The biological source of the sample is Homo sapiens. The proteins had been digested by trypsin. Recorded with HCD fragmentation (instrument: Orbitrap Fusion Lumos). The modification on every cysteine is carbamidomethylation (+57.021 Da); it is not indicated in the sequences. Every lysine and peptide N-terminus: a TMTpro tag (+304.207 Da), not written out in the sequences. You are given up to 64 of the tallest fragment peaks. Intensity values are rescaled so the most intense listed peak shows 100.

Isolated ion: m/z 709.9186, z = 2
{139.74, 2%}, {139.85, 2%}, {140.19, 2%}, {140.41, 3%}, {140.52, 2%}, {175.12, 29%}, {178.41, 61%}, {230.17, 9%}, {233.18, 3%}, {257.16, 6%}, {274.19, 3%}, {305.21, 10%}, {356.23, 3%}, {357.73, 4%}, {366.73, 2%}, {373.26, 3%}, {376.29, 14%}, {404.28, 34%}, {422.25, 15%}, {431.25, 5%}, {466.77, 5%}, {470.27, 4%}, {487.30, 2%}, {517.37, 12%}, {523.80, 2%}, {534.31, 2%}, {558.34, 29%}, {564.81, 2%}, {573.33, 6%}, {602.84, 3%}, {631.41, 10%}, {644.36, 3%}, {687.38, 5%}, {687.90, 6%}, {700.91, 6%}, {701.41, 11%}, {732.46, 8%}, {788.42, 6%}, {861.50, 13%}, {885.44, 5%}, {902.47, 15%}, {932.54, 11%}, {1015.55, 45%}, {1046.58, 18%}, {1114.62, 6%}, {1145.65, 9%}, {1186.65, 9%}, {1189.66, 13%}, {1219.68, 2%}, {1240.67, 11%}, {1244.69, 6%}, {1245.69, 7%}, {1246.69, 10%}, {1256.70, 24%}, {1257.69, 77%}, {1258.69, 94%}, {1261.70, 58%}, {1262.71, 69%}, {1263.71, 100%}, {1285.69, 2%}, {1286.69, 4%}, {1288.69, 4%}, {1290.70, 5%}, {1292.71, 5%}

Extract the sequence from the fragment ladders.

The precursor at m/z 709.9186 with charge 2+ has a neutral mass of 1417.823 Da.

y series, read from the C-terminus, starting from water plus a proton (19.018):
y1 175.12: +156.10 = R
y2 274.19: +99.07 = V
y3 373.26: +99.07 = V
y4 487.30: +114.04 = N
y5 558.34: +71.04 = A
y6 687.38: +129.04 = E
y7 788.42: +101.04 = T
y8 902.47: +114.05 = N
y9 1015.55: +113.08 = L/I
Remaining mass between the last y ion and MH+: 403.28 = V with the terminal +304.21

b series, read from the N-terminus, starting from a proton (1.007):
b1 404.28: +403.27 = V with the terminal +304.21
b2 517.37: +113.09 = L/I
b3 631.41: +114.04 = N
b4 732.46: +101.05 = T
b5 861.50: +129.04 = E
b6 932.54: +71.04 = A
b7 1046.58: +114.04 = N
b8 1145.65: +99.07 = V
End of the b ladder to MH+ - H2O: 255.17 = tentatively R + V, order unknown

It matches VLNTEANVVR, which is 1417.821 Da by calculation. Note that the steps do not separate L from I.

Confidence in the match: 99%
Annotated peaks:
175.12  y1
274.19  y2
373.26  y3
487.30  y4
558.34  y5
687.38  y6
788.42  y7
902.47  y8
1015.55  y9
404.28  b1
517.37  b2
631.41  b3
732.46  b4
861.50  b5
932.54  b6
1046.58  b7
1145.65  b8
257.16  y2-NH3
356.23  y3-NH3
470.27  y4-NH3
885.44  y8-NH3
376.29  a1
700.91  precursor-H2O 2+
701.41  precursor-NH3 2+
305.21  intact tag